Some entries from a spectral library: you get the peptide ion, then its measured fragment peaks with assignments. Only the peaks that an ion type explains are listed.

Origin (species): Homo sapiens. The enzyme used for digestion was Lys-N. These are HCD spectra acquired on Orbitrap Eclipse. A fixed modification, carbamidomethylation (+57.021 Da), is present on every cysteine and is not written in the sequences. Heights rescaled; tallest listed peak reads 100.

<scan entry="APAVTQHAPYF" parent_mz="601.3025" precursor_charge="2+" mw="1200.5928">
<peaks>
  <ion moz="120.080" rel_int="42" ion="F immonium"/>
  <ion moz="136.075" rel_int="26" ion="Y immonium"/>
  <ion moz="141.102" rel_int="89" ion="a2"/>
  <ion moz="166.085" rel_int="22" ion="y1"/>
  <ion moz="169.097" rel_int="100" ion="b2"/>
  <ion moz="171.113" rel_int="11" ion="int. AV"/>
  <ion moz="233.127" rel_int="52" ion="int. PY-28"/>
  <ion moz="240.134" rel_int="66" ion="b3"/>
  <ion moz="261.123" rel_int="46" ion="int. PY"/>
  <ion moz="268.165" rel_int="17" ion="int. PAV"/>
  <ion moz="329.148" rel_int="23" ion="y2"/>
  <ion moz="337.161" rel_int="12" ion="int. QHA"/>
  <ion moz="353.186" rel_int="34" ion="b7(2+)"/>
  <ion moz="367.172" rel_int="22" ion="int. TQH"/>
  <ion moz="388.706" rel_int="16" ion="b8(2+)"/>
  <ion moz="426.201" rel_int="62" ion="y3"/>
  <ion moz="438.207" rel_int="52" ion="int. TQHA"/>
  <ion moz="565.783" rel_int="26" ion="y10(2+)"/>
  <ion moz="687.357" rel_int="12" ion="b7-18"/>
  <ion moz="705.365" rel_int="63" ion="b7"/>
  <ion moz="776.402" rel_int="48" ion="b8"/>
  <ion moz="863.400" rel_int="12" ion="y7"/>
  <ion moz="962.473" rel_int="21" ion="y8"/>
  <ion moz="1033.506" rel_int="35" ion="y9"/>
</peaks>
</scan>
Est. probability: 99%